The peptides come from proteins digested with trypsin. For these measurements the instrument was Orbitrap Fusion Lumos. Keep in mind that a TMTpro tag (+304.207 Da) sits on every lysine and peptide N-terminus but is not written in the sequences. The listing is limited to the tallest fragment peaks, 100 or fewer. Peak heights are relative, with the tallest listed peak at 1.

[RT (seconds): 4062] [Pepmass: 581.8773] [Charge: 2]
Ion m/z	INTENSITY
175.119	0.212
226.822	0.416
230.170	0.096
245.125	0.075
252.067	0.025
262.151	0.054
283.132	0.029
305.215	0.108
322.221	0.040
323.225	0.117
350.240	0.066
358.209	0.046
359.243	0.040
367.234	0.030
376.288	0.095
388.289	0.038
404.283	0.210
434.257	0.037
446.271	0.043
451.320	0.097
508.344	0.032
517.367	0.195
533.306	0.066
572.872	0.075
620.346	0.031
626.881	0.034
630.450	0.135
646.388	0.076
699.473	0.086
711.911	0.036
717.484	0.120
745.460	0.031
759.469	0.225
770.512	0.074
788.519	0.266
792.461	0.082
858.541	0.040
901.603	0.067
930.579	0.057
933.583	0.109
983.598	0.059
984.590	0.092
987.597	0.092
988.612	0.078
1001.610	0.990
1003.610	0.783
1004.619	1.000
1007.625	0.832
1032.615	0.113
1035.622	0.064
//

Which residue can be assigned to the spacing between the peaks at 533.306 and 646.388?
gap=113.082; residue=leucine or isoleucine (L/I); residue mass=113.084

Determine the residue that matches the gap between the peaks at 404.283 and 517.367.
The spacing of 113.084 matches leucine or isoleucine (L/I), whose residue mass is 113.084.

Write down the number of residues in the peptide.
8 residues in total.

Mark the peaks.
y1 at 175.119 | y2 at 262.151 | y4 at 446.271 | y5 at 533.306 | y6 at 646.388 | y7 at 759.469 | b1 at 404.283 | b2 at 517.367 | b3 at 630.450 | b4 at 717.484 | b5 at 788.519 | b6 at 901.603 | y2-NH3 at 245.125 | y3-NH3 at 358.209 | b4-H2O at 699.473 | b5-H2O at 770.512 | a1 at 376.288 | precursor-H2O++ at 572.872 | whole tag at 305.215

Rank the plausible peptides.
* VIISAISR (prob. 99%)

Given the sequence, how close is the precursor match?
Error in ppm: -0.5 (calculated m/z 581.8776).

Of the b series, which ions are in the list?
b1, b2, b3, b4, b5 and b6.

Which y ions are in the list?
y1, y2, y4, y5, y6 and y7.

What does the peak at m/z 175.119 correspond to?
The m/z 175.119 peak is y1, meaning the last residue (R), charge 1+.